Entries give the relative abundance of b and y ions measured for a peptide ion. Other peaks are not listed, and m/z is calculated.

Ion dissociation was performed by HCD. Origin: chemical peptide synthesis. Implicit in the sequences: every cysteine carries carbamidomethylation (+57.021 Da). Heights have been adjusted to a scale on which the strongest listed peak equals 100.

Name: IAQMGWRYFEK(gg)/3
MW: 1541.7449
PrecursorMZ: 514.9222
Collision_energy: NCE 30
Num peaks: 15
185.128 88 b2
261.156 100 y1
313.187 53 b3
390.198 20 y2
521.759 31 y6^2
537.267 17 y3
550.270 22 y7^2
615.790 27 y8^2
679.819 8 y9^2
687.328 39 b6
715.338 63 y10^2
856.431 25 y5
1042.510 34 y6
1099.532 71 y7
1230.572 38 y8

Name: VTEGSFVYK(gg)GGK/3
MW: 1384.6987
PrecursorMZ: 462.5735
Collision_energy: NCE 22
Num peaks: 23
147.113 3 y1
201.123 28 b2
204.134 3 y2
252.150 2 y4^2
261.156 33 y3
333.682 24 y5^2
383.216 9 y6^2
387.187 1 b4
456.751 4 y7^2
474.219 7 b5
500.267 4 y8^2
503.294 37 y4
528.777 13 y9^2
593.299 49 y10^2
621.288 29 b6
643.822 74 y11^2
666.357 100 y5
720.356 8 b7
765.425 18 y6
883.420 1 b8
912.494 6 y7
999.526 2 y8
1056.547 9 y9

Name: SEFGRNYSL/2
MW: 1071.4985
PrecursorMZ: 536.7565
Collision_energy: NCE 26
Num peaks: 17
132.102 17 y1
217.082 62 b2
219.134 28 y2
364.150 4 b3
382.197 1 y3
427.693 7 b7^2
428.719 28 y7^2
471.209 11 b8^2
493.241 1 y8^2
577.273 3 b5
652.341 3 y5
691.316 8 b6
709.363 36 y6
854.379 31 b7
856.431 100 y7
941.411 22 b8
985.474 1 y8

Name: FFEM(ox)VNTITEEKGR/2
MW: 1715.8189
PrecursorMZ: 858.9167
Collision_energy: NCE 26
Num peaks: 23
175.119 2 y1
232.140 22 y2
295.144 26 b2
360.235 22 y3
424.187 19 b3
489.278 16 y4
571.222 32 b4
618.321 14 y5
647.327 31 y11^2
670.291 25 b5
711.848 79 y12^2
719.368 63 y6
784.333 7 b6
785.383 32 y13^2
832.452 37 y7
885.381 10 b7
933.500 34 y8
998.465 6 b8
1047.543 100 y9
1146.611 44 y10
1293.647 18 y11
1357.598 3 b11
1422.689 8 y12